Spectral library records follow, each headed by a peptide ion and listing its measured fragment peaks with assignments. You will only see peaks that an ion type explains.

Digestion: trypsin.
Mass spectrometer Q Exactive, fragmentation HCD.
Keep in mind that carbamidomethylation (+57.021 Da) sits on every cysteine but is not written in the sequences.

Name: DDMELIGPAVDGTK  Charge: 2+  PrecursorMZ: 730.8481
102.056: 24 immonium E
104.053: 35 immonium M
129.103: 39 y1-H2O
130.087: 20 y1-NH3
147.113: 41 y1
305.183: 38 y3
420.210: 36 y4
519.279: 17 y5
687.368: 50 y7
744.390: 100 y8
857.474: 62 y9
Conf.: 90%

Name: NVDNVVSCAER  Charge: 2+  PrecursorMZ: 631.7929
88.040: 10 immonium D
102.056: 16 immonium E
133.043: 14 immonium C(cam)
175.119: 49 y1
186.124: 100 a2
214.119: 35 b2
329.145: 20 b3
622.262: 45 y5
721.331: 61 y6
820.399: 18 y7
934.445: 25 y8
1049.469: 44 y9
Conf.: 99%

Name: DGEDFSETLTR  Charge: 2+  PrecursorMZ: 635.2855
88.040: 16 a1
102.056: 80 immonium E
120.081: 44 immonium F
145.061: 19 a2
159.077: 12 internal GE-CO
173.056: 43 b2
175.119: 55 y1
187.072: 35 internal GE
197.129: 22 internal TL-H2O
215.139: 42 internal TL
217.082: 11 internal SE
227.066: 9 internal ED-H2O
235.108: 22 internal FS
245.077: 21 internal ED
259.141: 13 y2-NH3
276.167: 13 y2
284.088: 15 b3-H2O
302.099: 40 b3
389.252: 13 y3
417.125: 22 b4
490.299: 37 y4
601.331: 11 y5-H2O
619.343: 32 y5
688.360: 11 y6-H2O
706.375: 100 y6
853.442: 63 y7
968.470: 58 y8
Conf.: 99%